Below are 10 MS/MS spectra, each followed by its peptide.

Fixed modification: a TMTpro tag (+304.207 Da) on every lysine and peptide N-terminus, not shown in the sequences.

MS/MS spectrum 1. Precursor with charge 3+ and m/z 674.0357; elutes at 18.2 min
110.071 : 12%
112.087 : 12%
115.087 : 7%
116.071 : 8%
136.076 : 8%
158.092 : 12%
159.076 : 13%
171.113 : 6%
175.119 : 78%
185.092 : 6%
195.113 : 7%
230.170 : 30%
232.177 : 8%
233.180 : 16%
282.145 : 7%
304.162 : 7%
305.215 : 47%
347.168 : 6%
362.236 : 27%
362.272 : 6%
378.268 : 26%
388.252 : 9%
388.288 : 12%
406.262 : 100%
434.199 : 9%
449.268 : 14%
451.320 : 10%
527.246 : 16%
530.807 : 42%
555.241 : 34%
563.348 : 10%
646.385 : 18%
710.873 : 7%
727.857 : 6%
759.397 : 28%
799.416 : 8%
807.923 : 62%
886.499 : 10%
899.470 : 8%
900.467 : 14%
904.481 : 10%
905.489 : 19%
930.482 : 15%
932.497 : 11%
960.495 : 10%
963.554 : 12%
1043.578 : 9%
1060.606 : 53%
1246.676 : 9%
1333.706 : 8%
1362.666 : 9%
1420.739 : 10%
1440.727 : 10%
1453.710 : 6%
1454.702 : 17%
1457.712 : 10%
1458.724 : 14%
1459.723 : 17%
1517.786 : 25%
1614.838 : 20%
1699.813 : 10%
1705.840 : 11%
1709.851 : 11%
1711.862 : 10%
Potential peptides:
1) TPPSSGEPPKSGDR (firm, 99%)
Labelled peaks: 406.262 [b(1)+]; 175.119 [y(1)+]; 807.923 [y(13)++]; 1060.606 [y(7)+]; 305.215 [intact tag]; 530.807 [y(7)++]; 555.241 [internal PPSSGE]; 759.397 [y(12)++]; 378.268 [a(1)+]; 1517.786 [y(12)+]; 1614.838 [y(13)+]; 112.087 [imm. R-NH3]; 158.092 [y(1)-NH3+]; 963.554 [y(6)+]; 932.497 [a(7)+]; 960.495 [b(7)+]; 1420.739 [y(11)+]; 886.499 [internal PPKSGD]; 1246.676 [y(9)+]; 434.199 [y(4)+]; 1043.578 [y(7)-NH3+]; 799.416 [y(13)-NH3++]; 1333.706 [y(10)+]; 710.873 [y(11)++]; 195.113 [internal PP]; 282.145 [internal PPS]; 185.092 [internal PS]; 347.168 [y(3)+]

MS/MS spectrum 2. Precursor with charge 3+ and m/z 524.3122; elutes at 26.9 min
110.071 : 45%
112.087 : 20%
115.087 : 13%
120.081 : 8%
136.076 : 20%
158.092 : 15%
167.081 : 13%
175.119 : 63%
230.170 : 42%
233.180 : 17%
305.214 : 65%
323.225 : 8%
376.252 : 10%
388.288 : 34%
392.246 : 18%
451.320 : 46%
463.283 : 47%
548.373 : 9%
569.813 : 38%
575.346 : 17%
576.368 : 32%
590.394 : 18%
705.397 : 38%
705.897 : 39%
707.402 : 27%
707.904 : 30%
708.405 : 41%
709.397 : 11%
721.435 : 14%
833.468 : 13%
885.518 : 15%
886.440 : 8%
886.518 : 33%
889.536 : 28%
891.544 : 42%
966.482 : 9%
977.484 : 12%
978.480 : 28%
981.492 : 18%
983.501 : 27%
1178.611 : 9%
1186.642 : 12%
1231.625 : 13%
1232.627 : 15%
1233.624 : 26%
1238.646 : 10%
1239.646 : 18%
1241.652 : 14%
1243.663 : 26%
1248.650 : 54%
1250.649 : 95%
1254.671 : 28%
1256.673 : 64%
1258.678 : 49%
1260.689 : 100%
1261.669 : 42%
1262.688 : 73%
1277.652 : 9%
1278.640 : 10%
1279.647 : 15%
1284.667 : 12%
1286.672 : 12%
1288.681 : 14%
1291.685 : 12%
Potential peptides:
1) SALEQMRK (good, 90%)
Labelled peaks: 305.214 [intact tag]; 463.283 [b(2)+]; 451.320 [y(1)+]; 576.368 [b(3)+]; 112.087 [imm. R-NH3]; 392.246 [b(1)+]; 590.394 [y(2)-NH3+]; 721.435 [y(3)-NH3+]; 833.468 [b(5)+]; 548.373 [a(3)+]

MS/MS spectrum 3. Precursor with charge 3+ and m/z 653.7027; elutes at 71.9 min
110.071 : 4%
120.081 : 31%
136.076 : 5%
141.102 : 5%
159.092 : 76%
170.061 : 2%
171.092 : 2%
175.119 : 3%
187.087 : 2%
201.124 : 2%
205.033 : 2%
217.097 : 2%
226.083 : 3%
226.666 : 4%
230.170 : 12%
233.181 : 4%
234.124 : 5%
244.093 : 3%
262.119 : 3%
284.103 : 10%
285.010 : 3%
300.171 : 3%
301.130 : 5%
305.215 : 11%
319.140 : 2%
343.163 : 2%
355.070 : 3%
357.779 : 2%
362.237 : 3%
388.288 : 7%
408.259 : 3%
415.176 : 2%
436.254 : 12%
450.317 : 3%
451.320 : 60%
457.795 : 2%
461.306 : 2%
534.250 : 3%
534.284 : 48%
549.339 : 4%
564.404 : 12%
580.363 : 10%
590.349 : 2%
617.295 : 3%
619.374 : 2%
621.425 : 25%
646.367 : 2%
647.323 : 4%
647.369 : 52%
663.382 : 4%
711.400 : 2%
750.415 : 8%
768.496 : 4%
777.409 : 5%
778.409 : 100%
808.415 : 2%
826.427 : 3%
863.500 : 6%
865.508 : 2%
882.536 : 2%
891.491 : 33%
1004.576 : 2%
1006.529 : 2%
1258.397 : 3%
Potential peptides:
1) GGDIMLWNFGIK (firm, 99%)
Labelled peaks: 778.409 [b(5)+]; 159.092 [imm. W]; 451.320 [y(1)+]; 647.369 [b(4)+]; 534.284 [b(3)+]; 891.491 [b(6)+]; 120.081 [imm. F]; 621.425 [y(3)+]; 564.404 [y(2)+]; 305.215 [intact tag]; 750.415 [a(5)+]; 863.500 [a(6)+]; 301.130 [internal WN]; 234.124 [internal NF-CO]; 768.496 [y(4)+]; 262.119 [internal NF]; 300.171 [internal LW]; 362.237 [b(1)+]; 882.536 [y(5)+]; 865.508 [y(5)-NH3+]; 319.140 [internal NFG]; 619.374 [a(4)+]

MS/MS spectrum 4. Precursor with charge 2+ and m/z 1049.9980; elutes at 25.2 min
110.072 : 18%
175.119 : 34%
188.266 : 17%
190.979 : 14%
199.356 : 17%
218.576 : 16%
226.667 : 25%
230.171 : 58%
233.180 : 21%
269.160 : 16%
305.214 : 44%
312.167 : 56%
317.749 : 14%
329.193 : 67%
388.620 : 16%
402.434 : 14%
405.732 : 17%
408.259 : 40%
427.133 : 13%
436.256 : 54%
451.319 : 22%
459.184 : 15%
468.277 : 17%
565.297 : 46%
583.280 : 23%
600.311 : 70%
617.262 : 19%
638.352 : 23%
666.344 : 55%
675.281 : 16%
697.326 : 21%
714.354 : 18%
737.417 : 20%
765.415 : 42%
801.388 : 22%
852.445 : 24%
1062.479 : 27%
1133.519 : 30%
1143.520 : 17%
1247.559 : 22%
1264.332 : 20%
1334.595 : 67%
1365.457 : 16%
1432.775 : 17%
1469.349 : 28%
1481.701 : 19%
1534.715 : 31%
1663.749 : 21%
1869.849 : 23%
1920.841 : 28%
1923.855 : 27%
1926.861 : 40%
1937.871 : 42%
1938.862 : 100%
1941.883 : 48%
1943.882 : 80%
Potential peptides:
1) METVSNASSSSNPSSPGR (firm, 99%)
Labelled peaks: 600.311 [y(6)+]; 329.193 [y(3)+]; 1334.595 [y(14)+]; 312.167 [y(3)-NH3+]; 666.344 [b(3)+]; 436.256 [b(1)+]; 565.297 [b(2)+]; 305.214 [intact tag]; 765.415 [b(4)+]; 408.259 [a(1)+]; 175.119 [y(1)+]; 1534.715 [y(16)+]; 1133.519 [y(12)+]; 1062.479 [y(11)+]; 852.445 [b(5)+]; 583.280 [y(6)-NH3+]; 638.352 [a(3)+]; 801.388 [y(8)+]; 1247.559 [y(13)+]; 697.326 [y(7)-NH3+]; 1663.749 [y(17)+]; 737.417 [a(4)+]; 1481.701 [b(12)-H2O+]; 714.354 [y(7)+]

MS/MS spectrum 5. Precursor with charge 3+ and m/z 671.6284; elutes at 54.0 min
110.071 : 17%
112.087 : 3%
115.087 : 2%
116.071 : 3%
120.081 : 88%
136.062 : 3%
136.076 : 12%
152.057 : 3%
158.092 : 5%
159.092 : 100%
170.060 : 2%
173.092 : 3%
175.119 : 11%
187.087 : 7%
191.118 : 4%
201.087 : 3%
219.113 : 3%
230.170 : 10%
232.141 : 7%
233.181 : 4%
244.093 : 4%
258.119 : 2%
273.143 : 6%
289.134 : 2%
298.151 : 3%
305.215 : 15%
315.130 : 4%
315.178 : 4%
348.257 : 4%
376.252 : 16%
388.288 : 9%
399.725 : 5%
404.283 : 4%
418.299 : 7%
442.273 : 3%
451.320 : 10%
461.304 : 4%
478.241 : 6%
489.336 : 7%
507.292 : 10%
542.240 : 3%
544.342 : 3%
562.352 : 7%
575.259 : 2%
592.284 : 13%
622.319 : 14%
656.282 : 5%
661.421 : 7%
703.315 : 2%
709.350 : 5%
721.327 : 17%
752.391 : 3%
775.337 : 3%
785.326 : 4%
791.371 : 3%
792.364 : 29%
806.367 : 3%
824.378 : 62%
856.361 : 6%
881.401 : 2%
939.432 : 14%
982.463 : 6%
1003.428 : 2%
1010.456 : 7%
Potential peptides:
1) AMDSDWFAENYM[+15.9949]GR (firm, 99%)
Labelled peaks: 159.092 [imm. W]; 120.081 [imm. F]; 824.378 [b(5)+]; 792.364 [y(7)-CH4SO+]; 721.327 [y(6)-CH4SO+]; 376.252 [b(1)+]; 305.215 [intact tag]; 622.319 [b(3)+]; 939.432 [y(8)-CH4SO+]; 592.284 [y(5)-CH4SO+]; 136.076 [imm. Y]; 175.119 [y(1)+]; 507.292 [b(2)+]; 1010.456 [b(6)+]; 232.141 [y(2)+]; 982.463 [a(6)+]; 856.361 [y(7)+]; 478.241 [y(4)-CH4SO+]; 656.282 [y(5)+]; 158.092 [y(1)-NH3+]; 709.350 [b(4)+]; 785.326 [y(6)+]; 244.093 [internal EN]; 315.178 [y(3)-CH4SO+]; 191.118 [internal FA-CO]; 315.130 [internal AEN]; 348.257 [a(1)+]; 201.087 [internal AE]; 542.240 [y(4)+]; 219.113 [internal FA]; 806.367 [b(5)-H2O+]; 173.092 [internal AE-CO]; 112.087 [imm. R-NH3]; 1003.428 [y(8)+]

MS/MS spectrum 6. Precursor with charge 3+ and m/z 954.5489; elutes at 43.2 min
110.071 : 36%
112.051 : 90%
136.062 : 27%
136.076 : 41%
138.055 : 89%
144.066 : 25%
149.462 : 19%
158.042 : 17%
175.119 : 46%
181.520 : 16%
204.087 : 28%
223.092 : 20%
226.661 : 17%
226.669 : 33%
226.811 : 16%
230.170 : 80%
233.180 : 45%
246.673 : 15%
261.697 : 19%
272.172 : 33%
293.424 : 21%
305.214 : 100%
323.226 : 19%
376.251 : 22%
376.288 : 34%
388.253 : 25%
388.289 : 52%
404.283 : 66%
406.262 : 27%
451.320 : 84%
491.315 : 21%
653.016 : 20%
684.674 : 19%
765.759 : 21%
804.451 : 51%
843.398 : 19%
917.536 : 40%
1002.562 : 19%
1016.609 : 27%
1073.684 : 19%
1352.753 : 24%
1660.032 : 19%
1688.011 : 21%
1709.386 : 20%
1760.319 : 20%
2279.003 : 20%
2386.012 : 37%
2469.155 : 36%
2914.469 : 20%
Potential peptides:
1) VSQGQLVVM[+15.9949]QPEKFQSK (good, 90%)
Labelled peaks: 305.214 [intact tag]; 451.320 [y(1)+]; 404.283 [b(1)+]; 804.451 [b(5)+]; 917.536 [b(6)+]; 376.288 [a(1)+]; 1016.609 [b(7)+]; 491.315 [b(2)+]

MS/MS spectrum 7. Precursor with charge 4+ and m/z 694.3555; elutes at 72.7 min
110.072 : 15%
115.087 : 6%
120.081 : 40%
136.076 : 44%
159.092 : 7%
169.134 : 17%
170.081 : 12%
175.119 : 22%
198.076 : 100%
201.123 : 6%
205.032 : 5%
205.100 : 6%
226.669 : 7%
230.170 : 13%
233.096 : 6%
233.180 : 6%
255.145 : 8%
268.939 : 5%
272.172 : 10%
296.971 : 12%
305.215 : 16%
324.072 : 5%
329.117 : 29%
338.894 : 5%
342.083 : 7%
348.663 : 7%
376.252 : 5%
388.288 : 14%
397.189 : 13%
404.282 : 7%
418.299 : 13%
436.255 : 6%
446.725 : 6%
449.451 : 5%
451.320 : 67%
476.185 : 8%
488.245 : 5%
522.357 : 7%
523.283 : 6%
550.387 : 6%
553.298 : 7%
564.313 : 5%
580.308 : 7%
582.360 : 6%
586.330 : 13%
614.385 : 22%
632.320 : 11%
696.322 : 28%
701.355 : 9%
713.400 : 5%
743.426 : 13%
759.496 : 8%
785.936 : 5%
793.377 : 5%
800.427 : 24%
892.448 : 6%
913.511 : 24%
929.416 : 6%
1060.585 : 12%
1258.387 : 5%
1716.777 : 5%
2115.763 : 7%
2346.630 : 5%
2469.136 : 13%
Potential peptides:
1) EM[+15.9949]DPVTQLYTMTSTLEYK (good, 90%)
Labelled peaks: 451.320 [y(1)+]; 136.076 [imm. Y]; 696.322 [b(3)+]; 614.385 [y(2)+]; 305.215 [intact tag]; 743.426 [y(3)+]; 632.320 [b(3)-CH4SO+]; 553.298 [a(2)+]; 892.448 [b(5)+]; 793.377 [b(4)+]; 564.313 [y(7)-H2O++]

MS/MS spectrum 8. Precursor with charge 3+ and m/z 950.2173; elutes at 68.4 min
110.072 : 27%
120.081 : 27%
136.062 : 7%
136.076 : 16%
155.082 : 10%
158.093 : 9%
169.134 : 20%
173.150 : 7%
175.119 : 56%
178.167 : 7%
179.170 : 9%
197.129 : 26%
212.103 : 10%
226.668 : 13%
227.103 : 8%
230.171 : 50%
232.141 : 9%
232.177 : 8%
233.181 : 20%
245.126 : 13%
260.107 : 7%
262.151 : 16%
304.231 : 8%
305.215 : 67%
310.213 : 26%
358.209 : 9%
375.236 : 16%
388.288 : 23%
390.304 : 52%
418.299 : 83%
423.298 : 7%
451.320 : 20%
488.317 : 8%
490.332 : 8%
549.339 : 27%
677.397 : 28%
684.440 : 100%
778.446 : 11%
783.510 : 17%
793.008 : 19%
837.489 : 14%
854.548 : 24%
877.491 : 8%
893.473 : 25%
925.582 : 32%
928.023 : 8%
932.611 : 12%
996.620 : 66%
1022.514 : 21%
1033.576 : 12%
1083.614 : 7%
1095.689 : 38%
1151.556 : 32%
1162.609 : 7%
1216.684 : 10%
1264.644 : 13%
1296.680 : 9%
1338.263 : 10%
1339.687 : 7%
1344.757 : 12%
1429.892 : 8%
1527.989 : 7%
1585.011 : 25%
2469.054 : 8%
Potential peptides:
1) IMQTDEEIGKVAAAVPVIISR (firm, 99%)
Labelled peaks: 684.440 [y(6)+]; 418.299 [b(1)+]; 305.215 [intact tag]; 996.620 [y(10)+]; 175.119 [y(1)+]; 390.304 [a(1)+]; 1095.689 [y(11)+]; 925.582 [y(9)+]; 1151.556 [b(7)+]; 677.397 [b(3)+]; 549.339 [b(2)+]; 197.129 [internal VP]; 310.213 [internal PVI]; 893.473 [b(5)+]; 1585.011 [y(13)+]; 854.548 [y(8)+]; 1022.514 [b(6)+]; 169.134 [internal VP-CO]; 793.008 [y(13)++]; 783.510 [y(7)+]; 262.151 [y(2)+]; 375.236 [y(3)+]; 1264.644 [b(8)+]; 245.126 [y(2)-NH3+]; 1033.576 [b(14)++]; 778.446 [b(4)+]; 158.093 [y(1)-NH3+]; 358.209 [y(3)-NH3+]; 488.317 [y(4)+]; 490.332 [internal GK]; 877.491 [b(10)++]; 423.298 [internal PVII]; 260.107 [internal MQ]; 1527.989 [y(12)+]

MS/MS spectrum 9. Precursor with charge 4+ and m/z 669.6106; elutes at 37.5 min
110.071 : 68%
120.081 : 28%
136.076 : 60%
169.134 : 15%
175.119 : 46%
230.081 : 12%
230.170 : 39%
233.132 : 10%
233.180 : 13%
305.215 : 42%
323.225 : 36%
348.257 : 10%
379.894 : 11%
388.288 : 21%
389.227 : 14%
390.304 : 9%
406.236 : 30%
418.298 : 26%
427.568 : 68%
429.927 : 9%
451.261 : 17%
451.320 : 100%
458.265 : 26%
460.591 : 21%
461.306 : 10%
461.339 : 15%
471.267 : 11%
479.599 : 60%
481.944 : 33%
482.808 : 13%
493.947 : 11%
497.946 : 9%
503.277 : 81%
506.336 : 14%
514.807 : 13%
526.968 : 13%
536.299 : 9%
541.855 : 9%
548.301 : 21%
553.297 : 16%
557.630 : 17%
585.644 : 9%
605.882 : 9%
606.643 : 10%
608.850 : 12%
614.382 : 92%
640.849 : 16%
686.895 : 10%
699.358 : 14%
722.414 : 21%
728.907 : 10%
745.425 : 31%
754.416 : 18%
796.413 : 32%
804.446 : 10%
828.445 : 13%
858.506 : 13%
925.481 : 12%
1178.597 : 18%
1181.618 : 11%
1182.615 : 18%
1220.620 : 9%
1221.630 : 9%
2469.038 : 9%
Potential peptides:
1) M[+15.9949]SGKHDVGAYM[+15.9949]LMYK (firm, 99%)
Labelled peaks: 451.320 [y(1)+]; 614.382 [y(2)+]; 503.277 [y(5)++]; 110.071 [imm. H]; 427.568 [b(6)+++]; 479.599 [b(8)+++]; 136.076 [imm. Y]; 305.215 [intact tag]; 745.425 [y(3)+]; 460.591 [b(7)+++]; 754.416 [b(9)++]; 557.630 [b(10)+++]; 640.849 [b(6)++]; 389.227 [b(5)+++]; 858.506 [y(4)+]; 514.807 [b(4)++]; 606.643 [b(11)+++]

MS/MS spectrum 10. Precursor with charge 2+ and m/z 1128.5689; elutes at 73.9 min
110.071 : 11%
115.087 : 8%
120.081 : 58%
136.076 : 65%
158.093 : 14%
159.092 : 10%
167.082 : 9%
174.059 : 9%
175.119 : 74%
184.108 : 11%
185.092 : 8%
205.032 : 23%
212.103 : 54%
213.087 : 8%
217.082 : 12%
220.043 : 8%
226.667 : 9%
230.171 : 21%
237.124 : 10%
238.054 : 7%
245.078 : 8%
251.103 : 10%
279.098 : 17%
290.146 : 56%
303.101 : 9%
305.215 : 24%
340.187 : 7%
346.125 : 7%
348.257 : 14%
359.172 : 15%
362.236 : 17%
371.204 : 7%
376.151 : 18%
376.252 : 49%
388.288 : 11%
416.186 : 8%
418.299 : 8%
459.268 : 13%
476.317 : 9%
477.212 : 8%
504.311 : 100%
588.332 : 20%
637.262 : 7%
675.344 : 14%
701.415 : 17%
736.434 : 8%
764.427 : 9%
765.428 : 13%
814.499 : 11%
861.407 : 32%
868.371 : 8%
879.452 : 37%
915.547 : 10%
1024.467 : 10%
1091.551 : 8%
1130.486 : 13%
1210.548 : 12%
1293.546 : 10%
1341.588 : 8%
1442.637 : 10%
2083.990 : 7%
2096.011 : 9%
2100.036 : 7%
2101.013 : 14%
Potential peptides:
1) GPELLTM[+15.9949]WFGESEANVR (firm, 98%)
Labelled peaks: 175.119 [y(1)+]; 120.081 [imm. F]; 861.407 [y(8)+]; 305.215 [intact tag]; 588.332 [b(3)+]; 701.415 [b(4)+]; 362.236 [b(1)+]; 158.093 [y(1)-NH3+]; 675.344 [y(6)+]; 459.268 [y(4)+]; 814.499 [b(5)+]; 159.092 [imm. W]; 1442.637 [y(12)+]; 915.547 [b(6)+]; 1341.588 [y(11)+]; 340.187 [internal PEL]; 346.125 [internal ESE]; 371.204 [y(3)-NH3+]

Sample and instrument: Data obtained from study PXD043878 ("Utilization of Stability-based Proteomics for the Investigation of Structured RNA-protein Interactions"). The sample was taken from Homo sapiens. Proteins were cut into peptides with trypsin. Precursors were fragmented using HCD; instrument: Orbitrap Exploris 480.